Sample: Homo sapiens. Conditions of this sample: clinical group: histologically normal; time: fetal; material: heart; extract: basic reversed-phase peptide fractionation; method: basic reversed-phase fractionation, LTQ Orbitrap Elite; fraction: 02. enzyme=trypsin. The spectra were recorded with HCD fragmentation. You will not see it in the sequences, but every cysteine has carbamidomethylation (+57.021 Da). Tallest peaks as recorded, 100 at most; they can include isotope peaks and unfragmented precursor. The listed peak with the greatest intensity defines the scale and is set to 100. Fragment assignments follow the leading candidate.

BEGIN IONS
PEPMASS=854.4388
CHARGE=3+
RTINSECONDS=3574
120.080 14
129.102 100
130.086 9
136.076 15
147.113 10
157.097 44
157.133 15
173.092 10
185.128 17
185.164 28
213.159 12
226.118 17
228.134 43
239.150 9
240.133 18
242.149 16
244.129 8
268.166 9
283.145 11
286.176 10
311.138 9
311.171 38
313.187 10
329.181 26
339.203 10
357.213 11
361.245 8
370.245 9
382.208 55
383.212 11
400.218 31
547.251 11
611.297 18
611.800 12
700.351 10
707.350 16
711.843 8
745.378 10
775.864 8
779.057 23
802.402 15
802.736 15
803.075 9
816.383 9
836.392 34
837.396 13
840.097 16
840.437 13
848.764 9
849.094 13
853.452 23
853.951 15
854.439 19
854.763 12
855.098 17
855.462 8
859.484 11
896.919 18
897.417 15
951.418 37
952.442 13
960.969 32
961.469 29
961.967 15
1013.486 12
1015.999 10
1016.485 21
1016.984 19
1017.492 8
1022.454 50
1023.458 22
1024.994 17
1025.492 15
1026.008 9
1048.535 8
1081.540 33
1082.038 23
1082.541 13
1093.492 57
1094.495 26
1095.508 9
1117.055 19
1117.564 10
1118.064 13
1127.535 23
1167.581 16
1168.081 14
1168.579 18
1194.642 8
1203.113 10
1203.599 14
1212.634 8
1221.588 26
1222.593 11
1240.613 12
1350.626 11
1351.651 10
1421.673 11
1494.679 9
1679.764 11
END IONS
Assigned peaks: a1 = 129.102, y1-NH3 = 130.086, y1 = 147.113, b1 = 157.097, internal-AL-CO = 157.133, internal-AT = 173.092, internal-AL = 185.128, internal-ATA-H2O = 226.118, b2 = 228.134, internal-LQ = 242.149, internal-ATA = 244.129, internal-TAL-H2O = 268.166, internal-TAL = 286.176, b3-H2O = 311.171, internal-ALQ = 313.187, b3 = 329.181, internal-ATAL = 357.213, internal-LQK = 370.245, b4-H2O = 382.208, b4-H2O+i = 383.212, b4 = 400.218, y10²⁺ = 547.251, y11²⁺ = 611.297, y11²⁺+i = 611.800, y6 = 707.350, y14²⁺ = 775.864, y22³⁺ = 802.402, y22³⁺+i = 802.736, y22³⁺+2i = 803.075, y7 = 836.392, y7+i = 837.396, prec-NH3³⁺ = 848.764, prec-NH3³⁺+i = 849.094, y16²⁺ = 896.919, y16²⁺+i = 897.417, y8 = 951.418, y17²⁺ = 960.969, y17²⁺+i = 961.469, y17²⁺+2i = 961.967, y18-H2O²⁺ = 1015.999, y18-NH3²⁺ = 1016.485, y18-NH3²⁺+i = 1016.984, y18-NH3²⁺+2i = 1017.492, y9 = 1022.454, y9+i = 1023.458, y18²⁺ = 1024.994, y18²⁺+i = 1025.492, y19²⁺ = 1081.540, y19²⁺+i = 1082.038, y19²⁺+2i = 1082.541, y10 = 1093.492, y10+i = 1094.495, y10+2i = 1095.508, y20²⁺ = 1117.055, y20²⁺+i = 1117.564, y20²⁺+2i = 1118.064, y21²⁺ = 1167.581, y21²⁺+i = 1168.081, y21²⁺+2i = 1168.579, b11-NH3 = 1194.642, y11 = 1221.588, y11+i = 1222.593, y12 = 1350.626, y13 = 1421.673, y15 = 1679.764
Top hit: [Carbamyl]-LATALQKLEEAEKAADESERGMK
Probability correct: 0.90
PTMs: carbamylation on the N-terminus
Precursor mass error: +5.6 ppm
Share of listed intensity explained: 74%
Neutral mass: 2560.295 Da
Residues the ladder does not order: S18-M22
Likely interfering peptide: DGVLLRDDENLQTSFVDNVATLK (3+, m/z 854.77): y3 = 361.245, y8 = 859.484, b9 = 1013.486, b10 = 1127.535, b11 = 1240.613